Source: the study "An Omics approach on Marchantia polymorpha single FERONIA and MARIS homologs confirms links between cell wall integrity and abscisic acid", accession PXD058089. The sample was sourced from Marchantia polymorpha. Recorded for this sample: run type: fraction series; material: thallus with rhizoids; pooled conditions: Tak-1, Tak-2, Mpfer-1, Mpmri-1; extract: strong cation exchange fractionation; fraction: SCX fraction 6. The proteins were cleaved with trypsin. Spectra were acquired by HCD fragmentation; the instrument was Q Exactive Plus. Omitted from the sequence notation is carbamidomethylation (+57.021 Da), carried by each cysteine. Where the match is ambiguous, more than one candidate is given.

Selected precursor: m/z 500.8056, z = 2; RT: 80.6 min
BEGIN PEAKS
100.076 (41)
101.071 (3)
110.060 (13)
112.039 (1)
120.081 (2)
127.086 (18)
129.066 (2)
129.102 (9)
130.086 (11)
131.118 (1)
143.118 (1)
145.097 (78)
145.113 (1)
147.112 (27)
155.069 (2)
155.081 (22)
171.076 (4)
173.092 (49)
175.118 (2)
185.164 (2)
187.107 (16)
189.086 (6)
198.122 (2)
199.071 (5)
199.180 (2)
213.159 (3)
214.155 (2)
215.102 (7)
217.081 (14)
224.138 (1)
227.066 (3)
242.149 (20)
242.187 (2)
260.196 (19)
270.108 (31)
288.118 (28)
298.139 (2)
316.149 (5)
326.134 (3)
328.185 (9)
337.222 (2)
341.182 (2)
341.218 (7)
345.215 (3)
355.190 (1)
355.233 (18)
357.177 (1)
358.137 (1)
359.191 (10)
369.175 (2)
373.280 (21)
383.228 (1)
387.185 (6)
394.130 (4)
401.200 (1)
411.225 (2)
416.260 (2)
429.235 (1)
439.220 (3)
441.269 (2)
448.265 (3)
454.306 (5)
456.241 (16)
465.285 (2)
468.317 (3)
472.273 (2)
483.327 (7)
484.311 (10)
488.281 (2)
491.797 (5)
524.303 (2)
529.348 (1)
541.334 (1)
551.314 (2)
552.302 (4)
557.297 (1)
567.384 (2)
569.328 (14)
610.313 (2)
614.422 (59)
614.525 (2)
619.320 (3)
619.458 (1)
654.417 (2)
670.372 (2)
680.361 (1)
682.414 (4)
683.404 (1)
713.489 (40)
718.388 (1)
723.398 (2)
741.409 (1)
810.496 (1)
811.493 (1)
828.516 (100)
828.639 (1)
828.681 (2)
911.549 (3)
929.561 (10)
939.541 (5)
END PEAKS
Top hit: ATDVLQLLK
Reliability: very high, 99%
Modified residues: none
Calculated monoisotopic mass: 999.5964 Da
Precursor error: +0.2 ppm
Cleavages seen: 7 of 8
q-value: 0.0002
Measured neutral mass: 999.597 Da
Order not fixed by the main ion series: L5-Q6
Fragment assignments: 147.112 y1; 260.196 y2; 373.280 y3; 614.422 y5; 713.489 y6; 828.516 y7; 929.561 y8; 465.285 y8^2; 173.092 b2; 288.118 b3; 387.185 b4; 741.409 b7; 129.102 y1-H2O; 130.086 y1-NH3; 242.187 y2-H2O; 483.327 y4-H2O; 484.311 y4-NH3; 811.493 y7-NH3; 911.549 y8-H2O; 155.081 b2-H2O; 270.108 b3-H2O; 369.175 b4-H2O; 610.313 b6-H2O; 723.398 b7-H2O; 145.097 a2; 359.191 a4; 491.797 prec-H2O^2; 185.164 internal VL-CO; 187.107 internal DV-CO; 189.086 internal TD-CO; 199.071 internal TD-H2O; 213.159 internal VL; 214.155 internal LQ-CO; 215.102 internal DV; 217.081 internal TD; 242.149 internal LQ; 298.139 internal TDV-H2O; 316.149 internal TDV; 328.185 internal DVL; 341.218 internal VLQ; 355.233 internal LQL; 429.235 internal TDVL; 456.241 internal DVLQ; 468.317 internal LQLL; 101.071 imm(Q)